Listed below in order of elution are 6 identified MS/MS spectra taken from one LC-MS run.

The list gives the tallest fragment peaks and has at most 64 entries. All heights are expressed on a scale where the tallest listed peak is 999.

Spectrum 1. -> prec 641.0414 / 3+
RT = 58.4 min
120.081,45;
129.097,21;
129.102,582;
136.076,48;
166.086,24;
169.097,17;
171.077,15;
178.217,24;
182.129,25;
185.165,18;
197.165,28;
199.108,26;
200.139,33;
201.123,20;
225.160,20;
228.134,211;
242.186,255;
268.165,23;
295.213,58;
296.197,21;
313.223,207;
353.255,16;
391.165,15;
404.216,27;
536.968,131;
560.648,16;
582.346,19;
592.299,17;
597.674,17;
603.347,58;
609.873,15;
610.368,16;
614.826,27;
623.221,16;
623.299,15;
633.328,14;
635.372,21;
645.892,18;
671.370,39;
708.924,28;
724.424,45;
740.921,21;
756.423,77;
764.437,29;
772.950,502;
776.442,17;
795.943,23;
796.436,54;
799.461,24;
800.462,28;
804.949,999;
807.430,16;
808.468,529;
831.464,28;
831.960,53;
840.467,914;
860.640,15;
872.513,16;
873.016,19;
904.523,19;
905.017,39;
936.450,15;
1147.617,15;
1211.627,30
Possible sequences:
- LKAPGIIPRISVREPM(ox)Q: probable
Annotation:
m/z 391.165: y3
m/z 614.826: y10++
m/z 671.370: y11++
m/z 756.423: y13++
m/z 804.949: y14++
m/z 536.968: y14+++
m/z 840.467: y15++
m/z 560.648: y15+++
m/z 904.523: y16++
m/z 603.347: y16+++
m/z 242.186: b2
m/z 313.223: b3
m/z 1211.627: y10-NH3
m/z 724.424: y13-CH4SO++
m/z 772.950: y14-CH4SO++
m/z 795.943: y14-H2O++
m/z 796.436: y14-NH3++
m/z 808.468: y15-CH4SO++
m/z 831.464: y15-H2O++
m/z 831.960: y15-NH3++
m/z 872.513: y16-CH4SO++
m/z 225.160: b2-NH3
m/z 295.213: b3-H2O
m/z 296.197: b3-NH3
m/z 169.097: int(AP)
m/z 200.139: int(KA)
m/z 201.123: int(IS)
m/z 268.165: int(PGI)
m/z 873.016: y16-CH4SO++ M+1
m/z 905.017: y16++ M+1

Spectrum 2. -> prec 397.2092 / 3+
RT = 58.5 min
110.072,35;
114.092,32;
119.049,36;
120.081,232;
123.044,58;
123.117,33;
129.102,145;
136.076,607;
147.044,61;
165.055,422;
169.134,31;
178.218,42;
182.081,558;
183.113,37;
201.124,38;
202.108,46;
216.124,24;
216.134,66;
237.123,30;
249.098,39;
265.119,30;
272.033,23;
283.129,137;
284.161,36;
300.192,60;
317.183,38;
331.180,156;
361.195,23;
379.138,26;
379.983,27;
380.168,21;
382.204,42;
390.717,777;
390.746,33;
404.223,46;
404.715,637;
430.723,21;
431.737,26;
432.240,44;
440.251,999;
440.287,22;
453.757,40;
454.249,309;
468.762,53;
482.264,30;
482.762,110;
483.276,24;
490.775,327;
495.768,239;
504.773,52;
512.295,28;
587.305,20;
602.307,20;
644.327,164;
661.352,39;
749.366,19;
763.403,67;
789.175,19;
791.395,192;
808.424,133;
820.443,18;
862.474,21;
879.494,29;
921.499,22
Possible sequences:
- RSRGFGFVTY: probable
Annotation:
m/z 182.081: y1
m/z 283.129: y2
m/z 661.352: b6
m/z 331.180: b6++
m/z 808.424: b7
m/z 404.715: b7++
m/z 454.249: b8++
m/z 504.773: b9++
m/z 265.119: y2-H2O
m/z 587.305: b5-NH3
m/z 644.327: b6-NH3
m/z 791.395: b7-NH3
m/z 495.768: b9-H2O++
m/z 183.113: int(VT-H2O)
m/z 201.124: int(VT)
m/z 120.081: imm F
m/z 136.076: imm Y

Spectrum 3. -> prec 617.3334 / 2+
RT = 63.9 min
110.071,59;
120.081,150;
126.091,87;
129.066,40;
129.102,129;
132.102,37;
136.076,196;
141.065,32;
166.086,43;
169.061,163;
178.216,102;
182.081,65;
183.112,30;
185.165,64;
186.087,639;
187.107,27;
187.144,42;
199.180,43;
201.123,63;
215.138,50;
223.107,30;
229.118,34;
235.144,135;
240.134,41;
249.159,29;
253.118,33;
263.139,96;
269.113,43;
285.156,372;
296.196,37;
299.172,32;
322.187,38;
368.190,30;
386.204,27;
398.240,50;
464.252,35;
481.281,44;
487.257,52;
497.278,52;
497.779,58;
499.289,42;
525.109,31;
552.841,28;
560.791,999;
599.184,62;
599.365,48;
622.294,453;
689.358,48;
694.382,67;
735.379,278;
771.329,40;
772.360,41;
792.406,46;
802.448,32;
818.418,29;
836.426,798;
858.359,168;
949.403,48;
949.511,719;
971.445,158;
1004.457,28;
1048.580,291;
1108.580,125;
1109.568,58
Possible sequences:
- GQVITIGNERF: secure
Annotation:
m/z 166.086: y1
m/z 322.187: y2
m/z 622.294: y5
m/z 735.379: y6
m/z 368.190: y6++
m/z 836.426: y7
m/z 949.511: y8
m/z 1048.580: y9
m/z 186.087: b2
m/z 285.156: b3
m/z 398.240: b4
m/z 499.289: b5
m/z 818.418: y7-H2O
m/z 169.061: b2-NH3
m/z 481.281: b5-H2O
m/z 187.144: int(IT-CO)
m/z 215.138: int(IT)
m/z 386.204: int(TIGN)
m/z 120.081: imm F

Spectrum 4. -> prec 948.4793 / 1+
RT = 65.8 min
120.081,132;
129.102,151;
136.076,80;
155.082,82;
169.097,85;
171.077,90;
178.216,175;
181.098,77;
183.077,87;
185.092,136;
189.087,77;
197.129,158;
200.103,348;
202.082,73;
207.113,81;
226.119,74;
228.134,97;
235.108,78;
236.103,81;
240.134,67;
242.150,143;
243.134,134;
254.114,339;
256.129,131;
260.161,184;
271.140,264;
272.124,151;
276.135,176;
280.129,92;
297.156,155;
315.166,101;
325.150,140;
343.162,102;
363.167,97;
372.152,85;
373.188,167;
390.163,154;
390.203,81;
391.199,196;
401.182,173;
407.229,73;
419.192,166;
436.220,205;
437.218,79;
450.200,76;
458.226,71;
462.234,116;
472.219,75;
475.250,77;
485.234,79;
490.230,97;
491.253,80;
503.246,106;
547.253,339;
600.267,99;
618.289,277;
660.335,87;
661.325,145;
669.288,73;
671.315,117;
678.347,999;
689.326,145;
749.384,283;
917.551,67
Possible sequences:
- AQAPSSFQL: secure
Annotation:
m/z 260.161: y2
m/z 407.229: y3
m/z 678.347: y6
m/z 749.384: y7
m/z 200.103: b2
m/z 271.140: b3
m/z 689.326: b7
m/z 242.150: y2-H2O
m/z 660.335: y6-H2O
m/z 661.325: y6-NH3
m/z 437.218: b5-H2O
m/z 671.315: b7-H2O
m/z 254.114: int(PSS-H2O)
m/z 256.129: int(APS)
m/z 272.124: int(PSS)
m/z 297.156: int(QAP)
m/z 343.162: int(APSS)
m/z 363.167: int(SFQ)
m/z 419.192: int(PSSF)
m/z 450.200: int(SSFQ)
m/z 547.253: int(PSSFQ)
m/z 120.081: imm F

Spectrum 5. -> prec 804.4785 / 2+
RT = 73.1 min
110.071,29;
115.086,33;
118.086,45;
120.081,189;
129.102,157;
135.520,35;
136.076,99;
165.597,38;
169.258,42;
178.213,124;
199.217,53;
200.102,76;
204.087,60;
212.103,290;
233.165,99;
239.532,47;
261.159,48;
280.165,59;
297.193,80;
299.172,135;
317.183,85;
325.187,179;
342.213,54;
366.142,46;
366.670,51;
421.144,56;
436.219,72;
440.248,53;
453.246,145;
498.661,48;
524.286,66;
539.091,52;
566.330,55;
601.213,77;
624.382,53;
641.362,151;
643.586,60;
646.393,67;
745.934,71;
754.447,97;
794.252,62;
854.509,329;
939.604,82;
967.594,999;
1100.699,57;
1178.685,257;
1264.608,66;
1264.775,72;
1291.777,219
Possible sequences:
- KVTIAQGGVLPNIQAV: probable
Annotation:
m/z 118.086: y1
m/z 317.183: y3
m/z 641.362: y6
m/z 754.447: y7
m/z 854.509: b9
m/z 967.594: b10
m/z 1178.685: b12
m/z 1291.777: b13
m/z 646.393: b13++
m/z 745.934: b15++
m/z 299.172: y3-H2O
m/z 939.604: a10
m/z 200.102: int(AQ)
m/z 212.103: int(PN)
m/z 325.187: int(LPN)
m/z 453.246: int(PNIQ)
m/z 524.286: int(PNIQA)

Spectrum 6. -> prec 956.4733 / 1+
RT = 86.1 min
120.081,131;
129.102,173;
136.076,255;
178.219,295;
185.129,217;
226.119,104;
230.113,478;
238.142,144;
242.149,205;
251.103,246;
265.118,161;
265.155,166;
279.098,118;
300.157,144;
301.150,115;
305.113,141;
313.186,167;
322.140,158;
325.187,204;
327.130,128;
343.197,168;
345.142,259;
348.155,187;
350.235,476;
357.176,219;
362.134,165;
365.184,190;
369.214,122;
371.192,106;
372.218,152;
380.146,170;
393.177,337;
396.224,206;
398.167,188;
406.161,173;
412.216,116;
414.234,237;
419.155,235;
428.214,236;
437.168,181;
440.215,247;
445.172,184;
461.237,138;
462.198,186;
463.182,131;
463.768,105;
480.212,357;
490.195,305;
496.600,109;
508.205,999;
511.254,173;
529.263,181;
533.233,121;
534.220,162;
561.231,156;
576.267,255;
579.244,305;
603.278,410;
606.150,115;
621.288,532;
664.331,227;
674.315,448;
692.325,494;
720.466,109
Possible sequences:
- DYTGALAVF: secure
Annotation:
m/z 265.155: y2
m/z 279.098: b2
m/z 380.146: b3
m/z 437.168: b4
m/z 508.205: b5
m/z 621.288: b6
m/z 692.325: b7
m/z 419.155: b4-H2O
m/z 490.195: b5-H2O
m/z 603.278: b6-H2O
m/z 674.315: b7-H2O
m/z 251.103: a2
m/z 480.212: a5
m/z 664.331: a7
m/z 230.113: int(TGA)
m/z 242.149: int(GAL)
m/z 313.186: int(GALA)
m/z 322.140: int(YTG)
m/z 343.197: int(TGAL)
m/z 393.177: int(YTGA)
m/z 120.081: imm F
m/z 136.076: imm Y

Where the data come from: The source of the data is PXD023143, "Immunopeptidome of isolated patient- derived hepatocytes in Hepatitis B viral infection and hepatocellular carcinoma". The sample was taken from Homo sapiens. Recorded for this sample: extract: HLA-I bound peptides (immunoprecipitation). Protease: none. Mass spectrometer Orbitrap Fusion Lumos, fragmentation HCD.